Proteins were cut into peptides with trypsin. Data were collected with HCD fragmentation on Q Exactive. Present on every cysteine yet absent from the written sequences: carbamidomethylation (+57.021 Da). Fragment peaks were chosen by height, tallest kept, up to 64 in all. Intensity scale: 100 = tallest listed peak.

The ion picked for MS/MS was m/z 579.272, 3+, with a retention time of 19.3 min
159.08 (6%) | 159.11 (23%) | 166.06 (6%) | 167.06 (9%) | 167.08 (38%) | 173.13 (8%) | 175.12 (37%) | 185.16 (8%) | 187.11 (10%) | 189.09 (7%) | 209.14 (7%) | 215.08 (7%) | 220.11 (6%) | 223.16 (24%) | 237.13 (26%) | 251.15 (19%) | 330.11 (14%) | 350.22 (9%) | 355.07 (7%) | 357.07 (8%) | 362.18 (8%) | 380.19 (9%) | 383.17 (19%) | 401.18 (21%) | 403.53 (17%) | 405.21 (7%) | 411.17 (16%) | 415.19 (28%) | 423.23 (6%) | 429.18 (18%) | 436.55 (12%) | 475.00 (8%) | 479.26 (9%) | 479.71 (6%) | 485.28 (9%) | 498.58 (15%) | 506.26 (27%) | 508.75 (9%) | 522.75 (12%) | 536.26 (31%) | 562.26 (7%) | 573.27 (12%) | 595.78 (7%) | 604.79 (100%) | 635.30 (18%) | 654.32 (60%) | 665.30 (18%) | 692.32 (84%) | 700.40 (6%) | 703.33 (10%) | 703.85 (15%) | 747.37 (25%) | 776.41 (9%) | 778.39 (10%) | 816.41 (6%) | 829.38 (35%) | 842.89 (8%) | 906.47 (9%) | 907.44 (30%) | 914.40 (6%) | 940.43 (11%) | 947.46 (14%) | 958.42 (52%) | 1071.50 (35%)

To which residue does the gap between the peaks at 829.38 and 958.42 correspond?
Peak-to-peak difference 129.04; matches glutamate (E), residue mass 129.04.

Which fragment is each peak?
175.12 -> y1 +R, 405.21 -> y3 +TE, 506.26 -> y4 +T, 635.30 -> y5 +E, 692.32 -> y6 +G, 829.38 -> y7 +H, 415.19 -> y7(2+), 958.42 -> y8 +E, 479.71 -> y8(2+), 1071.50 -> y9 +I, 536.26 -> y9(2+), 604.79 -> y10(2+) +H, 654.32 -> y11(2+) +V, 703.85 -> y12(2+) +V, 747.37 -> y13(2+) +S, 498.58 -> y13(3+), 330.11 -> b3 +(-17.03)-QMS, 429.18 -> b4 +V, 778.39 -> b7 +VHI, 907.44 -> b8 +E, 522.75 -> b9(2+) +H, 595.78 -> y10-H2O(2+), 411.17 -> b4-H2O, 215.08 -> a2, 401.18 -> a4, 573.27 -> prec-H2O(3+), 159.11 -> internal-SV-CO, 187.11 -> internal-SV, 209.14 -> internal-VH-CO, 223.16 -> internal-HI-CO, 237.13 -> internal-VH, 251.15 -> internal-HI, 350.22 -> internal-VHI, 362.18 -> internal-HIE-H2O, 380.19 -> internal-HIE, 479.26 -> internal-VHIE

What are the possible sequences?
1) (-17.03)-QMSVVHIEHGETTER (0.99)